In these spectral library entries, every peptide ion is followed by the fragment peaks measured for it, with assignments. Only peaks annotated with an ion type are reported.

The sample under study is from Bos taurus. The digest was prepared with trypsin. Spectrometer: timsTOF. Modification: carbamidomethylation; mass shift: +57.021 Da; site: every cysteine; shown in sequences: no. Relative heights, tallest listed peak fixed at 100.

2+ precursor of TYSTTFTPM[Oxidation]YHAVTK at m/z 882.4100
237.123 (rel. 3) <a2>
248.161 (rel. 6) <y2>
265.118 (rel. 8) <b2>
418.260 (rel. 5) <y4>
435.178 (rel. 5) <b4-H2O>
536.232 (rel. 3) <b5-H2O>
697.826 (rel. 4) <y12-H2O²⁺>
701.303 (rel. 6) <b6>
802.344 (rel. 3) <b7>
865.406 (rel. 5) <y7>
898.465 (rel. 5) <y8-CH4SO>
962.467 (rel. 14) <y8>
1063.516 (rel. 20) <y9>
1210.574 (rel. 7) <y10>
1311.638 (rel. 4) <y11>
1412.663 (rel. 9) <y12>
1499.715 (rel. 14) <y13>
1763.820 (rel. 100) <precursor>
Probability correct: 99%

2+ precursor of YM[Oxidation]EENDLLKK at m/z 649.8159
275.206 (rel. 8) <y2>
388.288 (rel. 4) <y3>
440.147 (rel. 7) <b3>
568.285 (rel. 17) <y9²⁺>
569.187 (rel. 4) <b4>
616.396 (rel. 6) <y5>
617.812 (rel. 21) <precursor-CH4SO²⁺>
618.316 (rel. 27) <precursor-CH4SO²⁺ 13C>
730.442 (rel. 6) <y6>
847.342 (rel. 4) <b7-CH4SO>
859.472 (rel. 11) <y7>
894.308 (rel. 4) <b7-NH3>
970.506 (rel. 11) <y8-H2O>
988.524 (rel. 68) <y8>
1071.555 (rel. 7) <y9-CH4SO>
1152.517 (rel. 4) <b9>
1298.618 (rel. 100) <precursor>
Probability correct: 99%